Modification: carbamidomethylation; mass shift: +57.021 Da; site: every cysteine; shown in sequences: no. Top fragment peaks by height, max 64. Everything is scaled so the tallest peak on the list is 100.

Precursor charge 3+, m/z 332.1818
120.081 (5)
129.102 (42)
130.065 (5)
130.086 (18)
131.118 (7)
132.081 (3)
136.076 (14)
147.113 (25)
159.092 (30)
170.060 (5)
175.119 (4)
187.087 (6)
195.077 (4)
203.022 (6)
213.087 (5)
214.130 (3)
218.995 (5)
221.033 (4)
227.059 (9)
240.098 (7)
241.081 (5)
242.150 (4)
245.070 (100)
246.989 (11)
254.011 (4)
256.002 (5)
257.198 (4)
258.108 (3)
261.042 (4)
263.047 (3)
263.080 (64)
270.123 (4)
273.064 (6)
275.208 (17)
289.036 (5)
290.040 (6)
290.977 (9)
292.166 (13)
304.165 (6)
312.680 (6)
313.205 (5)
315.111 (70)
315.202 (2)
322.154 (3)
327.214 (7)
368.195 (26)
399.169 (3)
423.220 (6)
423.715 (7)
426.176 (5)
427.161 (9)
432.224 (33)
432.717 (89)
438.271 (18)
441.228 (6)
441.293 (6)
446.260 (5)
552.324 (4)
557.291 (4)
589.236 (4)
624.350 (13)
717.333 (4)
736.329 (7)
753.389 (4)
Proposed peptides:
1. LQEWYKK | confident
Modifications: none
Elemental formula: C48H71N11O12
Calculated mass: 993.5284 Da
Precursor error: -4.8 ppm
Bonds covered: 6 of 6
Neutral mass: 993.524 Da
Order not shown by the fragments: none
Ion assignments: y6-NH3++ (432.717), y1-H2O (129.102), y6-H2O++ (432.224), imm. W (159.092), y5-H2O++ (368.195), y1 (147.113), y3 (438.271), y1-NH3 (130.086), y2 (275.208), imm. Y (136.076), y4 (624.350), y4++ (312.680), y6++ (441.228), y4-NH3++ (304.165), y2-H2O (257.198), y5 (753.389), b2 (242.150)

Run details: Biological source: Homo sapiens. The method of fragmentation was HCD.